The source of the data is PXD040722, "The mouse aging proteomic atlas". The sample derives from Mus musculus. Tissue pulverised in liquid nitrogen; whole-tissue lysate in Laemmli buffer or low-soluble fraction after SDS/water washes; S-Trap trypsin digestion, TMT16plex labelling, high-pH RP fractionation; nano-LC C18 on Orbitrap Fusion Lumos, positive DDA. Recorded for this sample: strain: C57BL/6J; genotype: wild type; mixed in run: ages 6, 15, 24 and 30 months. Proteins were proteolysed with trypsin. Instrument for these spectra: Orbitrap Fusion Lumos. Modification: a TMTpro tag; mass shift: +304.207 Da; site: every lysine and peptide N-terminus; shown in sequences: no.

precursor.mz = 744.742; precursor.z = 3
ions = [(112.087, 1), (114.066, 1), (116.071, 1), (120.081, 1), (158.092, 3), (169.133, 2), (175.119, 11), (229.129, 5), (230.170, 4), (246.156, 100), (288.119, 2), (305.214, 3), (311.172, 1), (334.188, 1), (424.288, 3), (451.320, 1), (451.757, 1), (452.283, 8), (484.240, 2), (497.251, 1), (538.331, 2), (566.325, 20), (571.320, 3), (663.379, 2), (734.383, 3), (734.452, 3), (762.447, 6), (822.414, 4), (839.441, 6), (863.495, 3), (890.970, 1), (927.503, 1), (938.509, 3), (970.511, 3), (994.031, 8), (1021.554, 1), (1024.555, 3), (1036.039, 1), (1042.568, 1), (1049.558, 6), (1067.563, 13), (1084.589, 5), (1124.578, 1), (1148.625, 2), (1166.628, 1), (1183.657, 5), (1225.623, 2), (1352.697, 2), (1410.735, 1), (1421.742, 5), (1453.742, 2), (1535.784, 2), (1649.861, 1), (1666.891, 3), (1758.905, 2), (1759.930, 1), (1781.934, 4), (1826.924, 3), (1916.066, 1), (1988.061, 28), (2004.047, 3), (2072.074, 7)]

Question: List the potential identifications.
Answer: FNPVTGEVPPRYPLDAR (99%)

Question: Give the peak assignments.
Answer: 246.156: y2; 566.325: b2; 1067.563: y9-NH3; 175.119: y1; 994.031: b15(2+); 452.283: b1; 1049.558: b7; 762.447: b4; 1183.657: y10; 229.129: y2-NH3; 1084.589: y9; 734.452: a4; 305.214: whole tag; 424.288: a1; 863.495: b5; 571.320: y5; 734.383: y6; 1666.891: y15; 158.092: y1-NH3; 970.511: y8-NH3; 1148.625: b8; 663.379: b3; 288.119: TGE internal; 1352.697: y12-NH3; 538.331: a2; 484.240: PVTGE internal; 1453.742: y13-NH3; 890.970: y16(2+); 1166.628: y10-NH3; 1649.861: y15-NH3; 120.081: Imm-F; 311.172: NPV internal; 112.087: Imm-R-NH3